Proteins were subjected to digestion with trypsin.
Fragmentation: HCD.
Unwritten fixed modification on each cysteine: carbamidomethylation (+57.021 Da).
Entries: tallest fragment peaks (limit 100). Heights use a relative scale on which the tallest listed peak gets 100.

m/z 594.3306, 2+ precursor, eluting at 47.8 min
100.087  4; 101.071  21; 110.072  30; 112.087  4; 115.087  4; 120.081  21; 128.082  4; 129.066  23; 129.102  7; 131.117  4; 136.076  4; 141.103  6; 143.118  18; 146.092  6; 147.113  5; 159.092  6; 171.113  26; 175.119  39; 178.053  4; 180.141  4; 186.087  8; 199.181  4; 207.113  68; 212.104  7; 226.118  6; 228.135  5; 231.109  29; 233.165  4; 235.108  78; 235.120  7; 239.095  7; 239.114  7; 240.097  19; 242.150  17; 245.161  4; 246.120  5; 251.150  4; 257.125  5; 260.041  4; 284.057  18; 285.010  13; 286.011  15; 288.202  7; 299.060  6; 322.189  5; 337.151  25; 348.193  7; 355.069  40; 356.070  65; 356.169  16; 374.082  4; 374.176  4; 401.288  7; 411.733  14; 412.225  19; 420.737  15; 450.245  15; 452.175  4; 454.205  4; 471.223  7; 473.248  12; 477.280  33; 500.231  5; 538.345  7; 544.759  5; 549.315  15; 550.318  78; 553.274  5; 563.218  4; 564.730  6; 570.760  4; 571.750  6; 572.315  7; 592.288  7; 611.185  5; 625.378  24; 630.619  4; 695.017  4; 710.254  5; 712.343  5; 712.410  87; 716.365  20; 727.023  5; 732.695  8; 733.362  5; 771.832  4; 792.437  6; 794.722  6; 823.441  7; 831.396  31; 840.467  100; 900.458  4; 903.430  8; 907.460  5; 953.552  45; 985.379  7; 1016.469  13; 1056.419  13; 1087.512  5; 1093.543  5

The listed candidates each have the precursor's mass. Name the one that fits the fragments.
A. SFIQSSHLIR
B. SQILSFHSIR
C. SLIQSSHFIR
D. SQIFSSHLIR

SFIQSSHLIR, labeled A. b and y ions with a match: 13 for A, 3 for B, 3 for C and 7 for D.

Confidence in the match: high, 99%
Marked peaks: 101.07 (imm. Q) | 110.07 (imm. H) | 112.09 (imm. R-NH3) | 120.08 (imm. F) | 175.12 (y1) | 207.11 (a2) | 235.11 (b2) | 242.15 (internal IQ) | 251.15 (internal HL) | 288.20 (y2) | 348.19 (b3) | 401.29 (y3) | 411.73 (y7-H2O²⁺) | 412.23 (y7-NH3²⁺) | 420.74 (y7²⁺) | 477.28 (y8²⁺) | 538.35 (y4) | 625.38 (y5) | 712.41 (y6) | 823.44 (y7-NH3) | 840.47 (y7) | 900.46 (b8) | 953.55 (y8)